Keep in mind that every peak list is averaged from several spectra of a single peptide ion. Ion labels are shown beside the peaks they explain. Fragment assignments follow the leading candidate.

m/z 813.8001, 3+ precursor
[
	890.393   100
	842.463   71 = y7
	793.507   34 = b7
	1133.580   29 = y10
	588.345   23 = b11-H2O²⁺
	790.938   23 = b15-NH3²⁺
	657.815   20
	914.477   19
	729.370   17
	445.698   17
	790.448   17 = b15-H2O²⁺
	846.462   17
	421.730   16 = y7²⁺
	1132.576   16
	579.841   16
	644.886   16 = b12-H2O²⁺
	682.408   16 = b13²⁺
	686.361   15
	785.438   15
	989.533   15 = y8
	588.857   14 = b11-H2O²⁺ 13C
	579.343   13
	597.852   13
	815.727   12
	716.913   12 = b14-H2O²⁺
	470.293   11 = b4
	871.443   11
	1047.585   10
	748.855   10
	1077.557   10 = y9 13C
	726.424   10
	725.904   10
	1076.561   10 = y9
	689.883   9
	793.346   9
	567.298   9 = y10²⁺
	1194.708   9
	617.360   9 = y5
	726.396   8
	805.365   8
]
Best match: KLN(+0.98)LPILPTTTIGSFPQTVELR 0.90
Elemental formula: C112H187N27O33 | Monoisotopic mass: 2438.3785 Da | Matched intensity: 47% | Backbone bonds with an ion: 7 of 21

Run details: Organism(s): Zea mays. Tandem mass spectra were obtained by CID.